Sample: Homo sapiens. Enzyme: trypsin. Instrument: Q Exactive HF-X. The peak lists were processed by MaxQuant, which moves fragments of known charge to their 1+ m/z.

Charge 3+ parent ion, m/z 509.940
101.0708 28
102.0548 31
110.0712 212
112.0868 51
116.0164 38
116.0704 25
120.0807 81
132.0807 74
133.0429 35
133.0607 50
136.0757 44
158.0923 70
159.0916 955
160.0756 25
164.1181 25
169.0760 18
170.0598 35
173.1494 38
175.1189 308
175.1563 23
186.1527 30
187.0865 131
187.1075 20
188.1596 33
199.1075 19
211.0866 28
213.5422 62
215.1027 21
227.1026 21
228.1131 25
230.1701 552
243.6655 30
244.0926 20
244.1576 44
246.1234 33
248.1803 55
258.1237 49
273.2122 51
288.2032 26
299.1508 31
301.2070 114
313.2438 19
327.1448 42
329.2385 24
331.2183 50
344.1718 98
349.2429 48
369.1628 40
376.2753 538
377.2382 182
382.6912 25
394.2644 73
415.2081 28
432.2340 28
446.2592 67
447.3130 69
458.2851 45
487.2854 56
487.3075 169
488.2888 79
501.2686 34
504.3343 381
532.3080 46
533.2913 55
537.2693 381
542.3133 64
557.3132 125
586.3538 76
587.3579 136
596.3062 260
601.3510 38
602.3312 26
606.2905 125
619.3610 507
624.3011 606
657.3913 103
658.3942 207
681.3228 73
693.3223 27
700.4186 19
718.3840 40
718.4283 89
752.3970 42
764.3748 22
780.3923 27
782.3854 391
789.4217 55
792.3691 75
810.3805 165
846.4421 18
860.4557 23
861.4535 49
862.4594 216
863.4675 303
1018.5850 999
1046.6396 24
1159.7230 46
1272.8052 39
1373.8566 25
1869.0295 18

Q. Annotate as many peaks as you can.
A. 376.28 y1 +K[TMT6plex], 504.33 y2 +Q, 619.36 y3 +D, 718.43 y4 +V, 377.24 b1 +[TMT6plex]-F, 537.27 b2 +C[Carbamidomethyl], 624.30 b3 +S, 810.38 b4 +W, 487.31 y2-NH3, 244.16 y2-NH3 2+, 601.35 y3-H2O, 602.33 y3-NH3, 700.42 y4-H2O, 606.29 b3-H2O, 792.37 b4-H2O, 349.24 a1, 596.31 a3, 782.39 a4, 187.11 internal VD-CO, 215.10 internal VD, 244.09 internal DQ, 101.07 imm Q, 120.08 imm F, 133.04 imm C(cam), 159.09 imm W, 230.17 whole tag

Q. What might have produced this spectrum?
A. [TMT6plex]-FC[Carbamidomethyl]SWVDQK[TMT6plex] - 0.99

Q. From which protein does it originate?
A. Bisphosphoglycerate mutase (BPGM, P07738), residues 22 to 29.

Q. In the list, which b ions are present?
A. b1, b2, b3 and b4.